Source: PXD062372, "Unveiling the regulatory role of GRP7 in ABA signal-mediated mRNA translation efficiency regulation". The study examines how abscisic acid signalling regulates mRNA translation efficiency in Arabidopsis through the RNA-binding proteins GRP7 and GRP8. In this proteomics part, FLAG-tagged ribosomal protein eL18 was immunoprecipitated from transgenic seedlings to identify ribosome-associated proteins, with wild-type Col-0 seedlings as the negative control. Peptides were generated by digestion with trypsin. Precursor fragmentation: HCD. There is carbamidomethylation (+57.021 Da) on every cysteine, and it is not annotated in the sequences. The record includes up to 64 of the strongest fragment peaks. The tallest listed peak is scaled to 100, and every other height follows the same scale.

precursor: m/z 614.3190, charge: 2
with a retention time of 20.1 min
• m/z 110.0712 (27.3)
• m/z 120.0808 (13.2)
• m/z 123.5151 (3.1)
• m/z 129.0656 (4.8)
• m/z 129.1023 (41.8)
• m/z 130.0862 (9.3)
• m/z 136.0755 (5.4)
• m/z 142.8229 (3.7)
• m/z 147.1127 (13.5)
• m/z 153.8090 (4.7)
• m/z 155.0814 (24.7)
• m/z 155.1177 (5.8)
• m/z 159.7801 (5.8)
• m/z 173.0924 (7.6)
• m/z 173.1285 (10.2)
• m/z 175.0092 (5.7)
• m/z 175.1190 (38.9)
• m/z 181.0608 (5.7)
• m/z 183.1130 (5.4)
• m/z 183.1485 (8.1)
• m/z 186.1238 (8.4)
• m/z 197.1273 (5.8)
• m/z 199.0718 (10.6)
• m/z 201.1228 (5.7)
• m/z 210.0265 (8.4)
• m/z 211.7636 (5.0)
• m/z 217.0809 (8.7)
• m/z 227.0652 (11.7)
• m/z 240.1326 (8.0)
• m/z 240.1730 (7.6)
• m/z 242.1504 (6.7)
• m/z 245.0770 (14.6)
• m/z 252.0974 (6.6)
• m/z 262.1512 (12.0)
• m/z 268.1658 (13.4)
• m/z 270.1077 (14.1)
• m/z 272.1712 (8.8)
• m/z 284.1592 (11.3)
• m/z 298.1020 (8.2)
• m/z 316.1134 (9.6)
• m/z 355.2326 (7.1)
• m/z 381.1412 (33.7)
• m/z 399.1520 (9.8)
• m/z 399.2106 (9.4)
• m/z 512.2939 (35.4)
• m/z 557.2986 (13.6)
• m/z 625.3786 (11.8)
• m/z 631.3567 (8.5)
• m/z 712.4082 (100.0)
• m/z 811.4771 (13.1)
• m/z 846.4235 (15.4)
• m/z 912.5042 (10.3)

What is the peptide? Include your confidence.
EDATVSIIHSR
P(correct): 99%

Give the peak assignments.
712.4082 [y6], 175.1190 [y1], 512.2939 [y4], 110.0712 [H immonium], 155.0814 [int. AT-H2O], 245.0770 [b2], 811.4771 [y7], 262.1512 [y2], 625.3786 [y5], 227.0652 [b2-H2O], 173.1285 [int. TV-CO], 399.1520 [b4-H2O], 316.1134 [b3], 399.2106 [y3], 217.0809 [a2], 298.1020 [b3-H2O], 173.0924 [int. AT], 201.1228 [int. TV], 183.1130 [int. TV-H2O]

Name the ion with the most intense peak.
The peak at m/z 712.4082 is y6: the last 6 residues (SIIHSR), charge 1+.

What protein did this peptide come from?
Bifunctional protein FolD 3, chloroplastic (FOLD3, O65269), residues 200 to 210 (not unique: other genes encoding it, 6).

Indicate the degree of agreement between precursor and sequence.
By calculation the m/z is 614.3200, which means an error of -1.7 ppm.

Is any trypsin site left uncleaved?
Count: 0.